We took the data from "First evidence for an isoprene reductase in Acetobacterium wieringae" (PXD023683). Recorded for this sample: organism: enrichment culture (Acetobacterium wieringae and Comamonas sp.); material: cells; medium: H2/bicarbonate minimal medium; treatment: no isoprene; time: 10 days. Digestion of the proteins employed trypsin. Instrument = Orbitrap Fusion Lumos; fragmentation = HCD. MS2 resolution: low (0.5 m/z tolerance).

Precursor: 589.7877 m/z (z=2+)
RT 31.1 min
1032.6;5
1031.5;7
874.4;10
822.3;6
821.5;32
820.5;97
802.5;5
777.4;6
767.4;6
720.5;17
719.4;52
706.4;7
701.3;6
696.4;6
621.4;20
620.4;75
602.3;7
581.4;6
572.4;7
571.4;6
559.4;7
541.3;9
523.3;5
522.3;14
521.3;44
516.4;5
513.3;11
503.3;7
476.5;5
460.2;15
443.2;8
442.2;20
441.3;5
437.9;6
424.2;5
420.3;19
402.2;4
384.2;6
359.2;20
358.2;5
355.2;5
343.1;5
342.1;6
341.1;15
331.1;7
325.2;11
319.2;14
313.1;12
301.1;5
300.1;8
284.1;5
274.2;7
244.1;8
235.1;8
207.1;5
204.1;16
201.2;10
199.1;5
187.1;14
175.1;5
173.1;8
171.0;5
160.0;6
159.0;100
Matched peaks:
- 159.0: imm W
- 173.1: b2+
- 187.1: y2-NH3+
- 204.1: y2+
- 319.2: y3+
- 331.1: a3+
- 341.1: b3-H2O+
- 359.2: b3+
- 402.2: y4-H2O+
- 420.3: y4+
- 442.2: b4-H2O+
- 460.2: b4+
- 503.3: y5-H2O+
- 521.3: y5+
- 522.3: y5+ M+1
- 541.3: b5-H2O+
- 559.4: b5+
- 602.3: y6-H2O+
- 620.4: y6+
- 621.4: y6+ M+1
- 701.3: y7-H2O+
- 719.4: y7+
- 720.5: y7+ M+1
- 802.5: y8-H2O+
- 820.5: y8+
- 821.5: y8+ M+1
Sequence: DGWTVVTTDGK (very high)
Modifications: none
Molecular formula: C51H79N13O19
Theoretical neutral mass: 1177.5615 Da
Precursor error: -0.6 ppm
Neutral mass: 1177.561 Da
Residues whose order the peaks leave open: D1-G2, G10-K11